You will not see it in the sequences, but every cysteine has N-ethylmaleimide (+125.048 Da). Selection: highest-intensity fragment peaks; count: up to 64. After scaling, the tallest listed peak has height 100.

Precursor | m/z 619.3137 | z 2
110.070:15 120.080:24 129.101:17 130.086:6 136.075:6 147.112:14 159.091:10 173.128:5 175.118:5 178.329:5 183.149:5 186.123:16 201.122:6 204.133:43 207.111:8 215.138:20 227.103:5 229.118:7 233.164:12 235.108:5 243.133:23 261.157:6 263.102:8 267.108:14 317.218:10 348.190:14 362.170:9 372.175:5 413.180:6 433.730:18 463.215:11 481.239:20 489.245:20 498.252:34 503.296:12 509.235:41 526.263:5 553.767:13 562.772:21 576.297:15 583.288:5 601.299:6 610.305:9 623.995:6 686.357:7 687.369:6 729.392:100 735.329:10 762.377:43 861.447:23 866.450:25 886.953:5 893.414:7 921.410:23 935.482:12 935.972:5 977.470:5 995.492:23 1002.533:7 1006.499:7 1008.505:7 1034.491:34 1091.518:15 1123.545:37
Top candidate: LEEHPEWIGK - 0.99
Chemical formula: C57H84N14O17; Precursor mass error: -0.8 ppm; Matched intensity: 67%; Bonds covered: 8 of 9; Order not fixed by the main ion series: P5-E6
Assignments:
110.070 15 imm(H)
120.080 24 ?
129.101 17 y_1-H2O
130.086 6 y_1-NH3
136.075 6 ?
147.112 14 y_1
159.091 10 imm(W)
173.128 5 ?
175.118 5 ?
178.329 5 ?
183.149 5 ?
186.123 16 y_2-H2O
201.122 6 ?
204.133 43 y_2
207.111 8 ?
215.138 20 a_2
227.103 5 internal PE
229.118 7 ?
233.164 12 ?
235.108 5 ?
243.133 23 b_2
261.157 6 ?
263.102 8 ?
267.108 14 internal EH
317.218 10 y_3
348.190 14 ?
362.170 9 ?
372.175 5 b_3
413.180 6 internal PEW
433.730 18 y_7 2+
463.215 11 ?
481.239 20 a_4
489.245 20 y_8-H2O 2+
498.252 34 y_8 2+
503.296 12 y_4
509.235 41 b_4
526.263 5 internal PEWI
553.767 13 y_9-H2O 2+
562.772 21 y_9 2+
576.297 15 ?
583.288 5 internal PEWIG
601.299 6 ?
610.305 9 parent-H2O 2+
623.995 6 ?
686.357 7 ?
687.369 6 ?
729.392 100 y_6
735.329 10 b_6
762.377 43 ?
861.447 23 ?
866.450 25 y_7
886.953 5 ?
893.414 7 a_7
921.410 23 b_7
935.482 12 ?
935.972 5 ?
977.470 5 y_8-H2O
995.492 23 y_8
1002.533 7 ?
1006.499 7 a_8
1008.505 7 ?
1034.491 34 b_8
1091.518 15 b_9
1123.545 37 ?

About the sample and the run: The study covers Yarrowia lipolytica and Rhodotorula toruloides. The sample: strain: IFO0880; material: cells; method: label-free data-dependent acquisition, Orbitrap Fusion Lumos. Protease used: trypsin. Spectra were acquired by HCD fragmentation.